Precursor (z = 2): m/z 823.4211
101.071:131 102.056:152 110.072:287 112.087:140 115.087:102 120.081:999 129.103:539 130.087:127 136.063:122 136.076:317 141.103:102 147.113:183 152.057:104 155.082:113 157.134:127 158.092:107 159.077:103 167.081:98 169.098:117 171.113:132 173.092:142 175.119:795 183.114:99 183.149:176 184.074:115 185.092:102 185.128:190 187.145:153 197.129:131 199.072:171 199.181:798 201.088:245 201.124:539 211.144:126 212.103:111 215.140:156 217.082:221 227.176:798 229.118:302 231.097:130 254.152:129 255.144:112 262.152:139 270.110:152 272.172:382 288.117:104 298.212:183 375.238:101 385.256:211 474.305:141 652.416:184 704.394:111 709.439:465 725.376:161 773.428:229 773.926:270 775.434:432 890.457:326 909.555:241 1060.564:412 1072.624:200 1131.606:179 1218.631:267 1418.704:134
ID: DLDTEYSLGPGILPR, very high
Modifications: none
Calculated mass: 1644.8359 Da
Precursor mass error: -5.0 ppm
Intensity explained: 29%
Cleavages seen: 8 of 14
Protein's organism: Neurospora crassa
Fragment annotation:
y1+	175.119
y2+	272.172
y3+	385.256
y6+	652.416
y7+	709.439
y9+	909.555
y10+	1072.624
b2+	229.118
y1-NH3+	158.092
y2-NH3+	255.144
a2+	201.124
internal GPG	212.103
E immonium	102.056
R-NH3 immonium	112.087
Y immonium	136.076

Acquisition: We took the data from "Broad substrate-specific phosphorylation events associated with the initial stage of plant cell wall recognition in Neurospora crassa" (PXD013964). This sample is of Neurospora crassa origin. Cleavage enzyme: trypsin. The instrument was Q Exactive.